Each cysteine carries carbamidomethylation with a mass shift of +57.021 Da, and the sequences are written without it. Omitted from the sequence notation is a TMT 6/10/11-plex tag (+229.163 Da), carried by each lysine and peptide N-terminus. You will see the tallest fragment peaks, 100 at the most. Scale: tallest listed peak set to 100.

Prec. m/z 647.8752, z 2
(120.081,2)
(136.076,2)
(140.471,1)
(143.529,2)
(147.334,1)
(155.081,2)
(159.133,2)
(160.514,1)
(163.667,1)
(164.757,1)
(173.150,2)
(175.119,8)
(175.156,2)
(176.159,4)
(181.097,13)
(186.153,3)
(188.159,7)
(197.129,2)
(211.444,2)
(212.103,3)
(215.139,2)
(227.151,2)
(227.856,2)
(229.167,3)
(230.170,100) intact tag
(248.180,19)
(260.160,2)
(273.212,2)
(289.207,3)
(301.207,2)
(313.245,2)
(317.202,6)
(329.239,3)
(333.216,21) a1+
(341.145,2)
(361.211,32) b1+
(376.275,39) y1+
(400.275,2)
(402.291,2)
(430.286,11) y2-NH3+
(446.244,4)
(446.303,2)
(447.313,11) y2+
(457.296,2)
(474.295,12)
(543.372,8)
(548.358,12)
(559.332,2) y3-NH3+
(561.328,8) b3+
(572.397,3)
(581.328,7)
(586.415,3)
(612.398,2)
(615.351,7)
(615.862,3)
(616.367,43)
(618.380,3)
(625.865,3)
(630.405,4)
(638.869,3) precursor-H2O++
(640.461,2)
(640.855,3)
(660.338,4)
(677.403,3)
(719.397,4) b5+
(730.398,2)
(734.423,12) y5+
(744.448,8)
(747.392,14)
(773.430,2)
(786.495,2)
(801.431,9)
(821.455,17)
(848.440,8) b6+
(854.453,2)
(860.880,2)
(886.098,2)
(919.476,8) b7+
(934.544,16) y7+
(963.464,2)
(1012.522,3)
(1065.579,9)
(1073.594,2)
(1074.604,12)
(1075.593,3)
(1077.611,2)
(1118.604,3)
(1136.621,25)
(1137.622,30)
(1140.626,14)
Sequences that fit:
- MTVASEAK | 85%
Error: -0.7 ppm
Matched intensity: 40%
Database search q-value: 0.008

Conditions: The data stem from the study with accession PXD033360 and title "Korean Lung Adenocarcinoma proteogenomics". The sample derives from Homo sapiens. Recorded for this sample: material: lung tissue; clinical group: never-smoker lung adenocarcinoma without EGFR or ALK alteration; extract: tryptic peptides, high-pH reversed-phase fraction, global proteome; fraction: 5. Digestion of the proteins employed trypsin. Instrument used: Q Exactive. Fragmentation used: HCD.